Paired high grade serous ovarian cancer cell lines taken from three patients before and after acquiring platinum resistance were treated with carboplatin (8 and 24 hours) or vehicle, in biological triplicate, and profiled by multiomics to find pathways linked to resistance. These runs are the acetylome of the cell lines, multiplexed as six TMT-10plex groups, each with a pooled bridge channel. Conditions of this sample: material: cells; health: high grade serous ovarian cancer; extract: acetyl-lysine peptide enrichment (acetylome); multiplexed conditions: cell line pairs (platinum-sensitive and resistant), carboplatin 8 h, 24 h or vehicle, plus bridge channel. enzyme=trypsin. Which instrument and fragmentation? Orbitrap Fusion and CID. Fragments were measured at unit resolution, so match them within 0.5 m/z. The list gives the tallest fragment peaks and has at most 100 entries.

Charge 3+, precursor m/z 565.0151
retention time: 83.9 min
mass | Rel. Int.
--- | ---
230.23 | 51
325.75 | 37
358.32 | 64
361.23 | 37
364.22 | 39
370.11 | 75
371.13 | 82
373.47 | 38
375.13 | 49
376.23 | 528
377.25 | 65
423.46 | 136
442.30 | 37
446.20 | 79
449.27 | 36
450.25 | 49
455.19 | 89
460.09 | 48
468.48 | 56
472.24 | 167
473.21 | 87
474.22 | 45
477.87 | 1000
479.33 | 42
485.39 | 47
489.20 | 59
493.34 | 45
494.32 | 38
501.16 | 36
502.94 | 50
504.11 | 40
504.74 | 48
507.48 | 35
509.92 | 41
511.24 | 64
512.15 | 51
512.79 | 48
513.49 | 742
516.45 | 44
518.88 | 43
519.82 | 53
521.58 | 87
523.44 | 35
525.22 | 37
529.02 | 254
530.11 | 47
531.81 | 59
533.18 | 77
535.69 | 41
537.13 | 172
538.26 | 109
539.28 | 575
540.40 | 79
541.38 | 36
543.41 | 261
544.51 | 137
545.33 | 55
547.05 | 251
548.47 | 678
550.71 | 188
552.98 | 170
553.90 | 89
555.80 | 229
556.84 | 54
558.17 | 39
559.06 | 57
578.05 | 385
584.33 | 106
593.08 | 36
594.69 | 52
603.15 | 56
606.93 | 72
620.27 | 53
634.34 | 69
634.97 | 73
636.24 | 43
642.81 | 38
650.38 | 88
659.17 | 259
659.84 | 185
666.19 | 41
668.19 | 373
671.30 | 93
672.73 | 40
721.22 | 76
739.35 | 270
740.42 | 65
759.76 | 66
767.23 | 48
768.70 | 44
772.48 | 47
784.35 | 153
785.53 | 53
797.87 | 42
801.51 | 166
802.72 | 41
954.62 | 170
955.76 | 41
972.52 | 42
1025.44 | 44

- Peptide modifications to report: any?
  Yes. To report: a TMT 6/10/11-plex tag on the N-terminus, acetylation on K6 and a TMT 6/10/11-plex tag on K10.

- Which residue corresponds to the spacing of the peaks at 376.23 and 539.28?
  Measured gap 163.05 versus residue mass 163.06: a match to tyrosine (Y).

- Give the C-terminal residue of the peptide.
  It is lysine (K).

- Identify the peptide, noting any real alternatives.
  [TMT6plex]-QLLSLK[Acetyl]AEYK[TMT6plex]
Estimated confidence: 0.99

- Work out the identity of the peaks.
    376.23 y1+
  539.28 y2+
  739.35 y4+
  455.19 y5++
  555.80 y7++
  584.33 b3+
  671.30 b4+
  784.35 b5+
  954.62 b6+
  477.87 b6++
  513.49 b7++
  578.05 b8++
  650.38 b9-H2O++ or y3-H2O+
  668.19 y3+ or y9++
  377.25 y1+ isotope
  540.40 y2+ isotope
  740.42 y4+ isotope
  785.53 b5+ isotope
  955.76 b6+ isotope

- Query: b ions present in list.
  b3, b4, b5, b6, b7 and b8.

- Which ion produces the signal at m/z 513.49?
  At m/z 513.49 the ion is b7++, which denotes the first 7 residues (QLLSLKA), charge 2+.

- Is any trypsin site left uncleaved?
  Missed sites: 0.

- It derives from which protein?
  Bifunctional glutamate/proline--tRNA ligase (EPRS1, P07814), residues 783 to 792.